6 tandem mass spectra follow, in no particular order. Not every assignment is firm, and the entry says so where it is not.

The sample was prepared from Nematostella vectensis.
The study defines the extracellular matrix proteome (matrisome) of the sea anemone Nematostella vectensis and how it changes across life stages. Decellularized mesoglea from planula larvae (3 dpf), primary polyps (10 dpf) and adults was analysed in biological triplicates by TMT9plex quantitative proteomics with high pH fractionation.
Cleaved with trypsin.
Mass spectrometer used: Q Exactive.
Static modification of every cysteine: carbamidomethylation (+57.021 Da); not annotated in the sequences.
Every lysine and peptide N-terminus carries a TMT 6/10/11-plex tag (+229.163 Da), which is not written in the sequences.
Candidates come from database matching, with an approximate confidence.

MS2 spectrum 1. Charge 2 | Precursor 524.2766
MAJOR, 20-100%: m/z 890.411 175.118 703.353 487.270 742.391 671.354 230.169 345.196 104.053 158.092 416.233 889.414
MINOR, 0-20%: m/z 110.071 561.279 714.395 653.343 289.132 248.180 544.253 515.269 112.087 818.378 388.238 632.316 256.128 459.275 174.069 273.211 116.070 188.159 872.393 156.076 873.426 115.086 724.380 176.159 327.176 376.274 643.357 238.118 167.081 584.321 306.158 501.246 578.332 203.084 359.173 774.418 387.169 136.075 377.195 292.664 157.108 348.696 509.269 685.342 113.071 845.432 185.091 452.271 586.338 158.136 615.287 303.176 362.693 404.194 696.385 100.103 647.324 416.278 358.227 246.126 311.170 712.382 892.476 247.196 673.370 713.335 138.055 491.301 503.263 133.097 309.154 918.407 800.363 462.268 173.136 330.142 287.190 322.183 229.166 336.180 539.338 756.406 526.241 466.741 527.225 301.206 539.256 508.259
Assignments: 175.118 y1 +R, 306.158 y2 +M, 377.195 y3 +A, 561.279 y5 +PS, 632.316 y6 +A, 703.353 y7 +A, 345.196 b1 +D, 416.233 b2 +A, 487.270 b3 +A, 584.321 b4 +P, 671.354 b5 +S, 742.391 b6 +A, 873.426 b7 +M, 157.108 y1-H2O, 158.092 y1-NH3, 289.132 y2-NH3, 544.253 y5-NH3, 615.287 y6-NH3, 685.342 y7-H2O, 653.343 b5-H2O, 724.380 b6-H2O, 388.238 a2, 459.275 a3, 643.357 a5, 714.395 a6, 845.432 a7, 515.269 prec-H2O²⁺, 167.081 int(PS-H2O), 185.091 int(PS), 203.084 int(AM), 238.118 int(APS-H2O), 256.128 int(APS), 387.169 int(PSAM), 104.053 imm(M), 112.087 imm(R-NH3), 230.169 whole tag
Leading candidate: DAAPSAMR [high, 99%]
Backbone bonds with an ion: 7 of 7
Termini: one end was not made by the enzyme
Residues the ladder does not order: none

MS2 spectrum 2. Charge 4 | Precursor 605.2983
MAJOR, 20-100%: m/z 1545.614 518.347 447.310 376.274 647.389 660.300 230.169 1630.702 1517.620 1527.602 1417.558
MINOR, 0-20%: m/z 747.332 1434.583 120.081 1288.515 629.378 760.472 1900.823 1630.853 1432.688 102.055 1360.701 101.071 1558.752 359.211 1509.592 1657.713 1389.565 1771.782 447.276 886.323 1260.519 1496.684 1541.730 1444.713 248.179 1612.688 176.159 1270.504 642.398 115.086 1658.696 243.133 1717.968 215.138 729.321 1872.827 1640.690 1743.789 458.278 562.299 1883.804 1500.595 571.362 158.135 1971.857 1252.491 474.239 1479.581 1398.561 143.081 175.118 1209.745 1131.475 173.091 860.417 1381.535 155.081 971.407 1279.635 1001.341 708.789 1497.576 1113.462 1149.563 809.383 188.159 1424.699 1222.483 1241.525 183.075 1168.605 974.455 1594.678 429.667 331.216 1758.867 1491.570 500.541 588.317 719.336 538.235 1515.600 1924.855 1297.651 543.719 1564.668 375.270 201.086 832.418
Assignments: 376.274 y1 +K, 447.310 y2 +A, 518.347 y3 +A, 647.389 y4 +E, 760.472 y5 +L, 1297.651 y9, 1444.713 y10 +F, 1558.752 y11 +N, 1758.867 y13 +SL, 359.211 b1 +E, 660.300 b4 +ADD, 747.332 b5 +S, 860.417 b6 +L, 974.455 b7 +N, 1288.515 b9 +FE(ca), 1417.558 b10 +E, 1545.614 b11 +Q, 1658.696 b12 +I, 1771.782 b13 +L, 1900.823 b14 +E, 1971.857 b15 +A, 629.378 y4-H2O, 1279.635 y9-H2O, 1541.730 y11-NH3, 729.321 b5-H2O, 1270.504 b9-H2O, 1527.602 b11-H2O, 1640.690 b12-H2O, 1883.804 b14-NH3, 331.216 a1, 719.336 a5, 832.418 a6, 1260.519 a9, 1389.565 a10, 1517.620 a11, 1630.702 a12, 1743.789 a13, 1872.827 a14, 115.086 int(AA-CO), 143.081 int(AA), 173.091 int(EA-CO), 183.075 int(EA-H2O), 201.086 int(EA), 215.138 int(LE-CO), 243.133 int(LE), 101.071 imm(Q), 102.055 imm(E), 120.081 imm(F), 230.169 whole tag
Leading candidate: EADDSLNFEEQILEAAK with a calcium ion in place of two protons (+37.947 Da) (unlocalised) [fairly high, 90%]

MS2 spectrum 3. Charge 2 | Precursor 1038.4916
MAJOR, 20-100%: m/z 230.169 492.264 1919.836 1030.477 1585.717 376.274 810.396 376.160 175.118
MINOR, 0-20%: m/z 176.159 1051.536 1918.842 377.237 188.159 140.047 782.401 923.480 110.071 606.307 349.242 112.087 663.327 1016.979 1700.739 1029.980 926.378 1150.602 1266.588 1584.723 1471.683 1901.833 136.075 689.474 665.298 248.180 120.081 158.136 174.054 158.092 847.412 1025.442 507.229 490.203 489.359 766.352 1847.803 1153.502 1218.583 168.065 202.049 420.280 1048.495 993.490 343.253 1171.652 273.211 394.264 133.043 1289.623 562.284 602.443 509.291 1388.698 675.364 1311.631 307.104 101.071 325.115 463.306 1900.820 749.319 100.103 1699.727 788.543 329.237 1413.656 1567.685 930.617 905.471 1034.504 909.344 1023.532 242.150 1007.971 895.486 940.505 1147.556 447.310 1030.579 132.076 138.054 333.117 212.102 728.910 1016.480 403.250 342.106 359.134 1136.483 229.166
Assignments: 175.118 y1 +R, 507.229 y4 +GGW(diox), 665.298 y6 +GT, 766.352 y7 +T, 926.378 y8 +C, 1025.442 y9 +V, 1153.502 y10 +Q, 1266.588 y11 +L, 1413.656 y12 +F, 1584.723 y14 +NG, 377.237 b1 +F, 492.264 b2 +D, 606.307 b3 +N, 663.327 b4 +G, 810.396 b5 +F, 923.480 b6 +L, 1051.536 b7 +Q, 1150.602 b8 +V, 158.092 y1-NH3, 376.160 y2-NH3, 490.203 y4-NH3, 749.319 y7-NH3, 909.344 y8-NH3, 1136.483 y10-NH3, 1567.685 y14-NH3, 905.471 b6-H2O, 1034.504 b7-NH3, 349.242 a1, 782.401 a5, 895.486 a6, 1029.980 prec-NH3²⁺, 333.117 int(GGW(diox)), 101.071 imm(Q), 112.087 imm(R-NH3), 120.081 imm(F), 133.043 imm(C(cam)), 230.169 whole tag
Leading candidate: FDNGFLQVCTGTGGW(diox)R [fairly high, 90%]
Backbone bonds with an ion: 12 of 15
Residues the ladder does not order: G11-T12, G13-W15

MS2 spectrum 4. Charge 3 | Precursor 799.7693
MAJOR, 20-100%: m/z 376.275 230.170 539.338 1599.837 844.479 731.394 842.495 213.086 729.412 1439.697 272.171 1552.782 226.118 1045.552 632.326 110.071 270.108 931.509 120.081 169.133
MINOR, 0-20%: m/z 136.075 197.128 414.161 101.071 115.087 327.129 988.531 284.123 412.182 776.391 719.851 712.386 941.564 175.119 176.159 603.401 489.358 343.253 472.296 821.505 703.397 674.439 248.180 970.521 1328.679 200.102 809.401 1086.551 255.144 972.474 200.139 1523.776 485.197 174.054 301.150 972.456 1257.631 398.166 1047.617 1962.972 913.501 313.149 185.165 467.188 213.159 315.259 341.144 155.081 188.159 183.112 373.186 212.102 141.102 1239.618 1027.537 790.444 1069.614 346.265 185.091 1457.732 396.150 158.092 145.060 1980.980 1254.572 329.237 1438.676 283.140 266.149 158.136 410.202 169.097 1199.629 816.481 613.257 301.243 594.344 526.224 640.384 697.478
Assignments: 376.275 y1 +K, 539.338 y2 +Y, 729.412 y3 +W(kyn), 842.495 y4 +L, 941.564 y5 +V, 1069.614 y6 +Q, 343.253 b1 +L, 472.296 b2 +E, 632.326 b3 +C, 731.394 b4 +V, 844.479 b5 +I, 931.509 b6 +S, 988.531 b7 +G, 1045.552 b8 +G, 1257.631 b10 +PD, 1328.679 b11 +A, 712.386 y3-NH3, 913.501 b6-H2O, 970.521 b7-H2O, 1027.537 b8-H2O, 1239.618 b10-H2O, 1439.697 b12-NH3, 315.259 a1, 703.397 a4, 816.481 a5, 145.060 int(SG), 155.081 int(GP), 185.091 int(PD-CO), 185.165 int(VI-CO), 200.102 int(AQ), 212.102 int(GGP), 213.086 int(PD), 213.159 int(VI), 270.108 int(GPD), 284.123 int(PDA), 327.129 int(GGPD), 341.144 int(GPDA), 373.186 int(CVI), 412.182 int(PDAQ), 101.071 imm(Q), 136.075 imm(Y), 230.170 whole tag
Leading candidate: LECVISGGPDAQVLW(kyn)YK [fairly high, 90%]
Backbone bonds with an ion: 15 of 16
Residues the ladder does not order: P9-D10

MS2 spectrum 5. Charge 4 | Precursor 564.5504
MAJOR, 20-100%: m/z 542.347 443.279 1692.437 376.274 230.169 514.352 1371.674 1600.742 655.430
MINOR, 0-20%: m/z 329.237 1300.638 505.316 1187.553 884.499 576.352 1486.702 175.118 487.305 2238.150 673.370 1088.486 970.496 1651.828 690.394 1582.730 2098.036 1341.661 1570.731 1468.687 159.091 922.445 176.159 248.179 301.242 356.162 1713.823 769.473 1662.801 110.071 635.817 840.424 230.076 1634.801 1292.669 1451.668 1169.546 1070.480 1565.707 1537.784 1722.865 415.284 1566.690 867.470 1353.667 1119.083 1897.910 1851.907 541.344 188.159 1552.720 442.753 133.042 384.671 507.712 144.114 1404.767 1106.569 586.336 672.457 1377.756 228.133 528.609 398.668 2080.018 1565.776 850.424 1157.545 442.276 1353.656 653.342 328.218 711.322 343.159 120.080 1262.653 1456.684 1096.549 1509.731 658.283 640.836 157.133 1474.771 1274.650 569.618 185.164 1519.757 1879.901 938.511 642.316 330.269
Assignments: no assignments
Leading candidate: none found

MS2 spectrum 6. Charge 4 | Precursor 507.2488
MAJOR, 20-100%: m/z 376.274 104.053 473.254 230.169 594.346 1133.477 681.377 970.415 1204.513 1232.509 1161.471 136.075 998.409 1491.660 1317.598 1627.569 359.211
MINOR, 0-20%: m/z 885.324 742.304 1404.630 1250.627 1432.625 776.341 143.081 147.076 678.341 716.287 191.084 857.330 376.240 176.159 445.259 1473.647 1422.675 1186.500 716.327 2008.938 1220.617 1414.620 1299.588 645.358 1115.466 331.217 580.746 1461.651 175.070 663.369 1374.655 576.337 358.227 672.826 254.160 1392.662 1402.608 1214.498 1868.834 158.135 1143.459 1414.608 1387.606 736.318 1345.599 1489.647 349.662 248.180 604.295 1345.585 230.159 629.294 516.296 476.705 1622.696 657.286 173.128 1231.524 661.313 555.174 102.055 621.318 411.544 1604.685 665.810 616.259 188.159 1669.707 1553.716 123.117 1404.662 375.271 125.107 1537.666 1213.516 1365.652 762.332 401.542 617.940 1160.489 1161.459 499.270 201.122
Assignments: no assignments
Leading candidate: no confident match